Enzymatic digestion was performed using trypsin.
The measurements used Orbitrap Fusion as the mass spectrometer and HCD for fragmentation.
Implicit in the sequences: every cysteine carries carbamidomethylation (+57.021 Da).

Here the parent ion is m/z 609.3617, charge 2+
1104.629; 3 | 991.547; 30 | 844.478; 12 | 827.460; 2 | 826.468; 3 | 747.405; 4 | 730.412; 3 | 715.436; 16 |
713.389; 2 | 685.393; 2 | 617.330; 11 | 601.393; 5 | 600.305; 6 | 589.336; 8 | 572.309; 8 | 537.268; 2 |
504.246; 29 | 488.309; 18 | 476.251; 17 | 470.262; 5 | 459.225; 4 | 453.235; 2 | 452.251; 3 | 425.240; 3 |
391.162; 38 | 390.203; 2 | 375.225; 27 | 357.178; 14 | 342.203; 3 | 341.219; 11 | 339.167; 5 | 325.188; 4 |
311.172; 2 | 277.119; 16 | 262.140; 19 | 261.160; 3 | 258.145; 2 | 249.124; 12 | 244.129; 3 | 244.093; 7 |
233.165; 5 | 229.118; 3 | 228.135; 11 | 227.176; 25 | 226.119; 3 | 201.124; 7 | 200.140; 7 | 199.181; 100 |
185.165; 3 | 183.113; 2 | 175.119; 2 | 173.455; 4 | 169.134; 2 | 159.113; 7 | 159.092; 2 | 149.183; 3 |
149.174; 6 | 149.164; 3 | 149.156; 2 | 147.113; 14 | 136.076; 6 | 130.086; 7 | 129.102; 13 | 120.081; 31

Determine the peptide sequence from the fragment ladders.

The precursor ion (m/z 609.3617, charge 2+) has a neutral mass of 1216.709 Da.

y ions read from the C-terminal end; the starting point is water plus a proton (19.018):
y1 147.113: +128.095 = K
y2 262.140: +115.027 = D
y3 375.225: +113.085 = L/I
y4 488.309: +113.084 = L/I
y5 601.393: +113.084 = L/I
y6 715.436: +114.043 = N
y7 844.478: +129.042 = E
y8 991.547: +147.069 = F
y9 1104.629: +113.082 = L/I
Interval from the last y ion to the full peptide (MH+): 113.09 = L/I

b series, N-terminal end first, starting from the mass of a proton (1.007):
b2 227.176: +226.169 = a mass that would fit L/I + L/I
b(n) 617.330: +390.154 = residues not identified by this step
b(n) 730.412: +113.082 = L/I

We match the spectrum to LIFENLILDK, calculated mass 1216.707 Da. Note that the steps do not separate L from I.

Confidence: secure
Assignments:
- 120.081: imm(F)
- 129.102: y1-H2O
- 130.086: y1-NH3
- 147.113: y1
- 199.181: a2
- 200.140: int. NL-CO
- 201.124: int. LD-CO
- 227.176: b2
- 228.135: int. NL
- 229.118: int. LD
- 233.165: int. IF-CO
- 244.093: int. EN
- 244.129: y2-H2O
- 249.124: int. FE-CO
- 261.160: int. IF
- 262.140: y2
- 277.119: int. FE
- 339.167: int. ENL-H2O
- 341.219: int. NLI
- 342.203: int. ILD
- 357.178: int. ENL
- 375.225: y3
- 390.203: int. IFE
- 391.162: int. FEN
- 470.262: int. ENLI
- 488.309: y4
- 504.246: int. IFEN
- 589.336: a5
- 600.305: b5-NH3
- 601.393: y5
- 617.330: b5
- 713.389: b6-NH3
- 715.436: y6
- 730.412: b6
- 826.468: b7-NH3
- 844.478: y7
- 991.547: y8
- 1104.629: y9